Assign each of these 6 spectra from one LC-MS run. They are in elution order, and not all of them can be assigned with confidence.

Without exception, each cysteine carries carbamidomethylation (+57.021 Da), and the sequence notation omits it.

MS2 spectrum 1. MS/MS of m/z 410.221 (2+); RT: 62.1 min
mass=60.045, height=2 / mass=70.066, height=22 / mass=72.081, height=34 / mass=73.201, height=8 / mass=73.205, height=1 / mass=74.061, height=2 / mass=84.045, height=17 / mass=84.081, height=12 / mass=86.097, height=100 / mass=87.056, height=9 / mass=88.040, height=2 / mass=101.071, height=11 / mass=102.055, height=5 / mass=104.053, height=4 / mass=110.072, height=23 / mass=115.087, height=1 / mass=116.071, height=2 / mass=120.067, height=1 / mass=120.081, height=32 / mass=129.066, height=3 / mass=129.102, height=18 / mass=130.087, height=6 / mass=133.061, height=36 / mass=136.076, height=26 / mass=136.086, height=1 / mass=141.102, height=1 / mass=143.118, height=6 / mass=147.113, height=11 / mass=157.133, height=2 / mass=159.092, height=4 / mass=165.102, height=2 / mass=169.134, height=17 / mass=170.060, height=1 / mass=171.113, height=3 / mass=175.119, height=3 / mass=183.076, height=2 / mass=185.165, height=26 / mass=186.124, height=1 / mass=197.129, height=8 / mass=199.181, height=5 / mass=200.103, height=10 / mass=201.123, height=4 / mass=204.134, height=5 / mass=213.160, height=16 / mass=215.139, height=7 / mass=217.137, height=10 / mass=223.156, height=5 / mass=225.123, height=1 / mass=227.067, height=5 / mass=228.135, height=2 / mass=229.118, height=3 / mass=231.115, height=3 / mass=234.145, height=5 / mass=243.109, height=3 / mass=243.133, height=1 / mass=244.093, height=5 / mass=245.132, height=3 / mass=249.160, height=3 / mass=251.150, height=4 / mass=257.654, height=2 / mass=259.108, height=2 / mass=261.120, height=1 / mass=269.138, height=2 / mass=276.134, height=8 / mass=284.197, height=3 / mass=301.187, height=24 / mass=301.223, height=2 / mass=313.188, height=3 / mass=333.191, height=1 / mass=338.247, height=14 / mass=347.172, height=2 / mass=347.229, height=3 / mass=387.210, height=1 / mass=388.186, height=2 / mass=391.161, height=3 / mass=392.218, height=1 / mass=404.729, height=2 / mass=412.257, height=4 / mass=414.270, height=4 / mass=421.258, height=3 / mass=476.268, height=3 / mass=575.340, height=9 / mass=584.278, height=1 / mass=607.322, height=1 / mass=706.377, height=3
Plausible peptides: {"VIAQFQN": "35%"}
Fragment matches:
imm V 72.081
imm Q-17 84.045
imm L/I 86.097
imm N 87.056
imm Q 101.071
imm F 120.081
y1 133.061
a2 185.165
b2 213.160
y2-18 243.109
y2-17 244.093
y2 261.120
b3 284.197
int. IAQ 313.188
int. AQF 347.172
y3-17 391.161
b4 412.257

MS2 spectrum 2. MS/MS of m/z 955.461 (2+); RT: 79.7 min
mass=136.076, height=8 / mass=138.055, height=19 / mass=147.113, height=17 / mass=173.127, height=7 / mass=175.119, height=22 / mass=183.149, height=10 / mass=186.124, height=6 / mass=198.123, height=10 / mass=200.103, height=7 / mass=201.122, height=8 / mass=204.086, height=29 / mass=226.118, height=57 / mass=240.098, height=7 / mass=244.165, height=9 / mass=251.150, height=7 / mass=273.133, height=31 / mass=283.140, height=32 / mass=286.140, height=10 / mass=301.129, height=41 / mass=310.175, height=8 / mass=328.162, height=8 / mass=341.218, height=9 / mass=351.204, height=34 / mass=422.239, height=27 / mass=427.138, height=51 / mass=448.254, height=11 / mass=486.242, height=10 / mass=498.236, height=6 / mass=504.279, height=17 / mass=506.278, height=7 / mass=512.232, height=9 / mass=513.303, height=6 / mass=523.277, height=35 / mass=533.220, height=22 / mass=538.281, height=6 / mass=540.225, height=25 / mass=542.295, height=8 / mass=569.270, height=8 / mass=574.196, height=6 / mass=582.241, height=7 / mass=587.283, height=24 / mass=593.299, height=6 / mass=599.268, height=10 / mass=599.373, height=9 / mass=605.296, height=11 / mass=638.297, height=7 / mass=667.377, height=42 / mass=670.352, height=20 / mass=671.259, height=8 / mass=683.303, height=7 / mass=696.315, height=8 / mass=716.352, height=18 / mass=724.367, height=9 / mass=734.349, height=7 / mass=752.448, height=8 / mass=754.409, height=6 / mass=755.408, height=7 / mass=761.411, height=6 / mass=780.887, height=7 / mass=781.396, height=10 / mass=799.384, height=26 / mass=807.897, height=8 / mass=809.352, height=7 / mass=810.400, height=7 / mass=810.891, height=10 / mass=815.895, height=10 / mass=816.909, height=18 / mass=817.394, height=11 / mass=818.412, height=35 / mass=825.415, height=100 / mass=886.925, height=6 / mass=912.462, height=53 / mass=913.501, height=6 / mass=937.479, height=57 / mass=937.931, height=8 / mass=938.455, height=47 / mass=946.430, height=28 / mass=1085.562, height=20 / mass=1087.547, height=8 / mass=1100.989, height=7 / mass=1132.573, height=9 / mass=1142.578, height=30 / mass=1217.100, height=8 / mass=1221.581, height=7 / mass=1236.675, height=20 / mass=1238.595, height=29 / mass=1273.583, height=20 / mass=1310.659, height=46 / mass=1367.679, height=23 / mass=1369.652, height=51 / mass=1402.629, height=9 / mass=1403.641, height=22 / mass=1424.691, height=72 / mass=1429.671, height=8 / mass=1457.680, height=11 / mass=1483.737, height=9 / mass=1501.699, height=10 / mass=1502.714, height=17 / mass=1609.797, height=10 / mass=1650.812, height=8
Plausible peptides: {"FMKVEGEEELPDSLER with an M+2 precursor": "75%"}
Fragment matches:
y1 175.119
y4 504.279
b4 506.278
y6 716.352
y11 1273.583
y12 1402.629
y12 isotope 1403.641
y13 1501.699
y13 isotope 1502.714

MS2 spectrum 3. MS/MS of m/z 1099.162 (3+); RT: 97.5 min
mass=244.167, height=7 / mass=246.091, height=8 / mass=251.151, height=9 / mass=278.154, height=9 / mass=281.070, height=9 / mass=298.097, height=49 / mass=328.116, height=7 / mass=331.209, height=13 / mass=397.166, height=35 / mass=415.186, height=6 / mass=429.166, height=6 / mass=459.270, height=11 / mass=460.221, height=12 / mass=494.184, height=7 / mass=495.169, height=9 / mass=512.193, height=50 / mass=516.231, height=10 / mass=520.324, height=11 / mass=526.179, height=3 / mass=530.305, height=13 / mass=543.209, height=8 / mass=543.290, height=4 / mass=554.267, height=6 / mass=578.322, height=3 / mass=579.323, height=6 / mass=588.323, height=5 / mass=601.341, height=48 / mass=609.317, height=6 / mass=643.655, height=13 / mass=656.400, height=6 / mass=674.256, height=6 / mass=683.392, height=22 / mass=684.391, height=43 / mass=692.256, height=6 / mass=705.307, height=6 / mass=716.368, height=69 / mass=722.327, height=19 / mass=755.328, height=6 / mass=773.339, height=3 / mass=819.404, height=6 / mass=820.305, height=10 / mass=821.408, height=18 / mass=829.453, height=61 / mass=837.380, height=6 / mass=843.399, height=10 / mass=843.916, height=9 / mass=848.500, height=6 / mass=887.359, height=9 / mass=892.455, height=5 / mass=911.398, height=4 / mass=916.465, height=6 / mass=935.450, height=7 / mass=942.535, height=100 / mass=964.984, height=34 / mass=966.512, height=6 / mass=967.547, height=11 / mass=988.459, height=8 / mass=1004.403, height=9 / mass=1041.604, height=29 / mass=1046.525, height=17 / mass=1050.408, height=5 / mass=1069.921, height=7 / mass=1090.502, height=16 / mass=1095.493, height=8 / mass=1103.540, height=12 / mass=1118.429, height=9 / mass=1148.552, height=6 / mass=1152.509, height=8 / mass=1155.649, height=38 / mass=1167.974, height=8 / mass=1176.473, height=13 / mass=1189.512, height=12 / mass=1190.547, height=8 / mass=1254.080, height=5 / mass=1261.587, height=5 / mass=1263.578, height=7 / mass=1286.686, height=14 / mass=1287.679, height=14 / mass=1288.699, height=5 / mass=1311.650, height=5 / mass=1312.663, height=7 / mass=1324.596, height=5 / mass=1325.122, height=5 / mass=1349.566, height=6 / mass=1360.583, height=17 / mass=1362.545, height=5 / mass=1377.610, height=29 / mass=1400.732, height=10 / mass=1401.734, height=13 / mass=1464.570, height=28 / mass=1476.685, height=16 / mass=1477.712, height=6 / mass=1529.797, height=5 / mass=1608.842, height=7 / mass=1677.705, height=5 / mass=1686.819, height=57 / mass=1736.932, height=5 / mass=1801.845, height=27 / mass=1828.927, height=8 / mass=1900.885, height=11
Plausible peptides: {"AVEDTEGACKGACDPDSENMNVLIDAAQGVR with an M+3 precursor": "98%"}
PTMs: only the fixed ones; Theoretical neutral mass: 3291.4442 Da; Cleavages seen: 17 of 30; Taxon: Nematostella vectensis; Order not shown by the fragments: A1-D4, G7-A8, C9-A12, C13-D14, P15-E18, G29-R31
Fragment matches:
int. DPD 328.116
y3 331.209
b4 415.186
y4 459.270
b5 516.231
y5 530.305
y11^2 578.322
y6 601.341
y7 716.368
b8-18 755.328
b8 773.339
y8 829.453
y9 942.535
y10 1041.604
y11 1155.649
b12 1189.512
y12 1286.686
y12 isotope 1287.679
y25^2 1324.596
y13 1400.732
y13 isotope 1401.734
b14 1464.570

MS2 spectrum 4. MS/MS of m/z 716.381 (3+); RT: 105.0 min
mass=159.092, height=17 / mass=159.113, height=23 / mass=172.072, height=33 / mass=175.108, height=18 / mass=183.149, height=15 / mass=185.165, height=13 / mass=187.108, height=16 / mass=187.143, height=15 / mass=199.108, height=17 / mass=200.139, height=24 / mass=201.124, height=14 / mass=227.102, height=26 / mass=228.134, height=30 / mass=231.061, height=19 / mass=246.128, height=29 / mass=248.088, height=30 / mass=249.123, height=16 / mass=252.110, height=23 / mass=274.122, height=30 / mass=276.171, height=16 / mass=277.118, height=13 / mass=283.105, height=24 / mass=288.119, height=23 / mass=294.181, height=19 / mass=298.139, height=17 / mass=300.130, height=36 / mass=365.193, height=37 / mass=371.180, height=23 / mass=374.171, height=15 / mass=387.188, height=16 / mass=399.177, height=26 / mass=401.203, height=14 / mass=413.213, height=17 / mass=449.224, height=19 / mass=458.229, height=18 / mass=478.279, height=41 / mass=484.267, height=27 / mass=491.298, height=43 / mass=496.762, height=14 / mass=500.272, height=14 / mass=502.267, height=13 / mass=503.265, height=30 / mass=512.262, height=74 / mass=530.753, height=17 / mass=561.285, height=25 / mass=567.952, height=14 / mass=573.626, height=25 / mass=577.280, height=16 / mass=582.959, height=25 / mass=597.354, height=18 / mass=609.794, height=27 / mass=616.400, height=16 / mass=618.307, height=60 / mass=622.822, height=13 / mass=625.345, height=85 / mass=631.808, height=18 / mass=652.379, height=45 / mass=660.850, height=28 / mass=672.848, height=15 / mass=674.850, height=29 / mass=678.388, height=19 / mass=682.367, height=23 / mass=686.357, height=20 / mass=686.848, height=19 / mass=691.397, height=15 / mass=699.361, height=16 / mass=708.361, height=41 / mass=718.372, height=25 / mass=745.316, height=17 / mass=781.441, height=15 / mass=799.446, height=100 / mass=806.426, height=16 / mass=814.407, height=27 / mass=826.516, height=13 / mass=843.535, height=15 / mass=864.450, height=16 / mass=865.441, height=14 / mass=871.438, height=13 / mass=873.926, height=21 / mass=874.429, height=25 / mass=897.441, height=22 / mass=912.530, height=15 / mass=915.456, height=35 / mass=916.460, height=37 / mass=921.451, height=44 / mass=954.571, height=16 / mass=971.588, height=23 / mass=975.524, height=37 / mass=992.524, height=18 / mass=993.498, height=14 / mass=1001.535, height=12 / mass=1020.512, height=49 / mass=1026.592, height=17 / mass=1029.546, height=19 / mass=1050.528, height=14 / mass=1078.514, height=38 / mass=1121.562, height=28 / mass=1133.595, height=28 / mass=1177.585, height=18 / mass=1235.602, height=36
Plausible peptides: {"KSFKPEFGAENIFGGHLLGV": "90%"}
PTMs: none; Theoretical neutral mass: 2146.1211 Da; Cleavages seen: 9 of 19; Taxon: Nematostella vectensis; Order not shown by the fragments: K1-K4, P5-F7, G8-A9, G14-H16, G19-V20
Fragment matches:
y2 175.108
b2-17 199.108
int. GGH 252.110
int. GGHL 365.193
int. PEF 374.171
int. FGGH 399.177
b4 491.298
b9^2 496.762
int. FKPE 502.267
b10^2 561.285
b11-17^2 609.794
b11^2 618.307
y7 652.379
b12^2 674.850
y8 799.446
b7 864.450
b16^2 873.926
b16^2 isotope 874.429
y9 912.530
b9 992.524
b10 1121.562
b11 1235.602

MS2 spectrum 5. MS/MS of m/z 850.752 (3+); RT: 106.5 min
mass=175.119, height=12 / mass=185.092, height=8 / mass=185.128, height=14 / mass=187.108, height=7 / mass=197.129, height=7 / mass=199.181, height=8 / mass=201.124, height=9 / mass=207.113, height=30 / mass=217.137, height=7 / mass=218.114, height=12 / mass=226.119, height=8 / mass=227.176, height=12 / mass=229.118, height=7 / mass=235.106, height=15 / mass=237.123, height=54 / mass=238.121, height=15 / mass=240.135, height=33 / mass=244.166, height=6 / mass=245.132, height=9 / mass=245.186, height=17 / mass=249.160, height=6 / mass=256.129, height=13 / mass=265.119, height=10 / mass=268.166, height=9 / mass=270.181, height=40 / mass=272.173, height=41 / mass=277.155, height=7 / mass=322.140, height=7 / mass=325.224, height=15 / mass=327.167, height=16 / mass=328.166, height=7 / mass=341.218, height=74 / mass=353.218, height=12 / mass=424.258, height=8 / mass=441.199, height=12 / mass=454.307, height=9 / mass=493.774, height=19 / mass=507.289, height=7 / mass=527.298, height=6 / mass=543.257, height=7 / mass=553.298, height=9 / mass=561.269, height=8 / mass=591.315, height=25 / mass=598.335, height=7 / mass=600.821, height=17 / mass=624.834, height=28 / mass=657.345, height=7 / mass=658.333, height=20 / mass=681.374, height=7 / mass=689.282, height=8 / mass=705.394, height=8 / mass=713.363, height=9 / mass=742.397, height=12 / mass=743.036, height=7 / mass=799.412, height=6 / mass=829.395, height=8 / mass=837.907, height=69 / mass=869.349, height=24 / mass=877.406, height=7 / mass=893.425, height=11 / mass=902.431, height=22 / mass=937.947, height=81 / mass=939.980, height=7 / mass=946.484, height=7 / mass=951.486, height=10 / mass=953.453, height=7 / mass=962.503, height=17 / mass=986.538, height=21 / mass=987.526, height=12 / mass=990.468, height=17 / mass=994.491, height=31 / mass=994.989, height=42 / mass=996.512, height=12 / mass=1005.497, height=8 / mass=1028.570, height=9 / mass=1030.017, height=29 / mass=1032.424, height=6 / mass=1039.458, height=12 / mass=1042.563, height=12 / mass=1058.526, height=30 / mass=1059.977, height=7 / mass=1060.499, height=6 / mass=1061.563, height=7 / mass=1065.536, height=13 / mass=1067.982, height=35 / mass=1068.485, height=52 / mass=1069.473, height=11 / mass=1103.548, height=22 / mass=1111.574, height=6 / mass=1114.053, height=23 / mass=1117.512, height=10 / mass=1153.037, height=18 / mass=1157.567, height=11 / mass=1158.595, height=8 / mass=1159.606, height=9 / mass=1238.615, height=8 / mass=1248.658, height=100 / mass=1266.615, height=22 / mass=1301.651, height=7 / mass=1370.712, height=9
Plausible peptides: {"SFSPAAIAEPFDDVDGLSTAREPR with an M+2 precursor": "99%"}
PTMs: none; Theoretical neutral mass: 2547.2241 Da; Cleavages seen: 13 of 23; Taxon: Nematostella vectensis; Order not shown by the fragments: S1-F2, P10-D12, V14-D15, G16-E22
Fragment matches:
y1 175.119
a2 207.113
b2 235.106
int. SPA-18 238.121
int. PAA 240.135
int. SPA 256.129
y2 272.173
b3 322.140
int. SPAA 327.167
int. PAAI 353.218
int. PAAIA 424.258
y9^2 493.774
b6-18 543.257
int. PAAIAE 553.298
b6 561.269
y11^2 600.821
y12^2 658.333
int. PFDDVD 689.282
y21^3 743.036
y7-17 799.412
y15-17^2 829.395
y15^2 837.907
y16-18^2 893.425
y16^2 902.431
y17^2 937.947
y9 986.538
y18^2 994.491
y18^2 isotope 994.989
y19^2 1030.017
y20^2 1065.536
y21^2 1114.053
y22^2 1157.567

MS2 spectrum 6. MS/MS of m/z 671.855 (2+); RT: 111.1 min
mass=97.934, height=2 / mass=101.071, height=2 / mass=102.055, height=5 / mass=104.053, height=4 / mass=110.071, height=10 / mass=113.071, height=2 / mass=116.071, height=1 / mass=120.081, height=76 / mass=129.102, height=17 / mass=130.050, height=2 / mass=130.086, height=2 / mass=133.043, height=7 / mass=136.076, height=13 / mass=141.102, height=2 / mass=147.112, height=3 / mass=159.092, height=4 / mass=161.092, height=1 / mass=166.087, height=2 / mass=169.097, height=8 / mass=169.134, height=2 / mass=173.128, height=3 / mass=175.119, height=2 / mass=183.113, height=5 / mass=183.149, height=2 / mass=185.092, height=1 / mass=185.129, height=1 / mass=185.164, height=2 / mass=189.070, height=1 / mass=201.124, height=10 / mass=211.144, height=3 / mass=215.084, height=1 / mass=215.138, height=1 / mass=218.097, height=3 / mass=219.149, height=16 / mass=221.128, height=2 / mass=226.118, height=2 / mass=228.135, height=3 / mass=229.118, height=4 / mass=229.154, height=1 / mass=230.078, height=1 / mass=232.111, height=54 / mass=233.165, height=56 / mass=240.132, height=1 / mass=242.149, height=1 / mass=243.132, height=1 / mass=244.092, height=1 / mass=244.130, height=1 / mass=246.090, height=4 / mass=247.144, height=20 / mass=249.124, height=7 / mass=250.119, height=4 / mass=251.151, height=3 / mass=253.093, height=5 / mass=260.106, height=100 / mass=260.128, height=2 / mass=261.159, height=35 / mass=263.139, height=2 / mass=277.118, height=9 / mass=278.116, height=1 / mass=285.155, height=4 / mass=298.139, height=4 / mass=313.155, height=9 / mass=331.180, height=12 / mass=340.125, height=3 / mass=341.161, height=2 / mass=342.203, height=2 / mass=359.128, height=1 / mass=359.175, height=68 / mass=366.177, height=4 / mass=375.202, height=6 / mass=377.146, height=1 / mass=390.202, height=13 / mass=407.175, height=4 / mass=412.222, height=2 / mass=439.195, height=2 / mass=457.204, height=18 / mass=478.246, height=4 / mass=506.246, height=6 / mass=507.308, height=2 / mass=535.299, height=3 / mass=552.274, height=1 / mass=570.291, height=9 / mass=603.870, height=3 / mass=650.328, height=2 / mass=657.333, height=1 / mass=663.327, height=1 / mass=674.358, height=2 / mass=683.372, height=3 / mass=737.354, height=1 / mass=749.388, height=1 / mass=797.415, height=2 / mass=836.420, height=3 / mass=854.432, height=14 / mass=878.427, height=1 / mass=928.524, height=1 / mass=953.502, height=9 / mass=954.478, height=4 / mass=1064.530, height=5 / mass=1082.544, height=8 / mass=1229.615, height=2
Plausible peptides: {"LFEVGNILHDSV": "99%"}
PTMs: none; Theoretical neutral mass: 1341.6929 Da; Cleavages seen: 8 of 11; Taxon: Nematostella vectensis; Order not shown by the fragments: H9-V12
Fragment matches:
imm E 102.055
imm H 110.071
imm F 120.081
a2 233.165
b2 261.159
int. GNI 285.155
int. HDS 340.125
int. LHD 366.177
b3 390.202
y4-18 439.195
y4 457.204
y5-18 552.274
y5 570.291
y6 683.372
y7 797.415
y8-18 836.420
y8 854.432
y9 953.502
y10-18 1064.530
y10 1082.544
y11 1229.615

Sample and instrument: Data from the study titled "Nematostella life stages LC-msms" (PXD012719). Biological source: Nematostella vectensis. The study compares proteomes, especially toxin abundances, across life stages of the sea anemone Nematostella vectensis. Unfertilized eggs (4 replicates) were re-run separately from other stages to avoid carry-over of abundant adult toxins, and one adult female sample was re-run for comparability with the earlier dataset. Cleavage enzyme: trypsin. Instrument: Q Exactive (fragmentation by HCD).